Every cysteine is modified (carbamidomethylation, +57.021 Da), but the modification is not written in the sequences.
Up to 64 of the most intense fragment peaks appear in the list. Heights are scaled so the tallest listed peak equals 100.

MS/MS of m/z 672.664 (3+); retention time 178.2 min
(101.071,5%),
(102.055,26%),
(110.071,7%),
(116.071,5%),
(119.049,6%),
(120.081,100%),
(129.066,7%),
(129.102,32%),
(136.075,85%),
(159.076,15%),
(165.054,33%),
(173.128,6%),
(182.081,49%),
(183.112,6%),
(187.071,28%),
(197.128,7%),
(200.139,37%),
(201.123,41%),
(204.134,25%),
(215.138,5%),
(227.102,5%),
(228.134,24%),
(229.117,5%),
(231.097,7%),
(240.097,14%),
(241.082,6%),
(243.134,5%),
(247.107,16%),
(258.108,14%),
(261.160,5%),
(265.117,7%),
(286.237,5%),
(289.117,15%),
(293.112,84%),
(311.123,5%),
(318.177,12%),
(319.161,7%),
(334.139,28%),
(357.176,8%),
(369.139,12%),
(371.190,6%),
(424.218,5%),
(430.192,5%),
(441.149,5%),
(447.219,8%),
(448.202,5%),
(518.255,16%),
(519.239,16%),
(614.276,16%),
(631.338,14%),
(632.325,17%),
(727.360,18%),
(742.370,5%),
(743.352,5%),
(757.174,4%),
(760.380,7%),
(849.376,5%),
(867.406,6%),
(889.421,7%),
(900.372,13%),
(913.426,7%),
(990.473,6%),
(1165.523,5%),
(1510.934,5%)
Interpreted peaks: 204.134 y2 +GK, 319.161 y3 +N(deam), 448.202 y4 +E, 519.239 y5 +A, 632.325 y6 +I, 760.380 y7 +Q, 889.421 y8 +E, 990.473 y9 +T, 228.134 b2 +NL, 357.176 b3 +E, 614.276 b5 +QE, 727.360 b6 +I, 913.426 b8 +AD, 129.102 y1-H2O, 430.192 y4-H2O, 742.370 y7-H2O, 743.352 y7-NH3, 200.139 a2, 371.190 int. LEQ, 101.071 imm Q, 102.055 imm E
Likeliest peptide: NLEQEIADLTEQIAEN(deam)GK, highly likely, 95%
Calculated monoisotopic mass: 2014.9695 Da
Intensity explained: 28%
Cleavages seen: 13 of 17
Source protein: Myosin-3 (MYH3, P11055)
Location: 1505-1522
Species: Homo sapiens

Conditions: Source organism: Homo sapiens. Cleaved with trypsin. Peptide fragmentation: HCD.